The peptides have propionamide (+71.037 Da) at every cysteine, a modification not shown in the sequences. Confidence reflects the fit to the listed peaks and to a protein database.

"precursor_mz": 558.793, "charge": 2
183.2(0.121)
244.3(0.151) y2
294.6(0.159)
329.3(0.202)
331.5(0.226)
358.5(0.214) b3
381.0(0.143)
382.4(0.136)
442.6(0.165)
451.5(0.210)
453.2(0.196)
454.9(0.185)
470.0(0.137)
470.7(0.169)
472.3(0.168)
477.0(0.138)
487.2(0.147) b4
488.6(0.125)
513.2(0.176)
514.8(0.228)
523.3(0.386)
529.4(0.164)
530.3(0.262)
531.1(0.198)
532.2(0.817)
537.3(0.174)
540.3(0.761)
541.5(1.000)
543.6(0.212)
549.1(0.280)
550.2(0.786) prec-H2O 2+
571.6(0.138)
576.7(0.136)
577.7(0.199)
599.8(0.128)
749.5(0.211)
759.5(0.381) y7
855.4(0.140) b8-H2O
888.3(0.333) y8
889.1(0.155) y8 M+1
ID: LDEEVISSPK (almost certain)
Mods: none; Calculated mass: 1115.5710 Da; Measured neutral mass: 1115.571 Da; Order taken from the database: L1-D2, V5-S8, P9-K10

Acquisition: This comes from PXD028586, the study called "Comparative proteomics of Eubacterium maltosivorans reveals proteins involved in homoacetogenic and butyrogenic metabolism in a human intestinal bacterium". Sample species: Eubacterium maltosivorans. Sample conditions: material: cells; time: late exponential phase. Cleaved with trypsin. The peptide ions were fragmented by CID; the mass spectrometer was LTQ Orbitrap. Fragment m/z values are accurate only to about 0.5.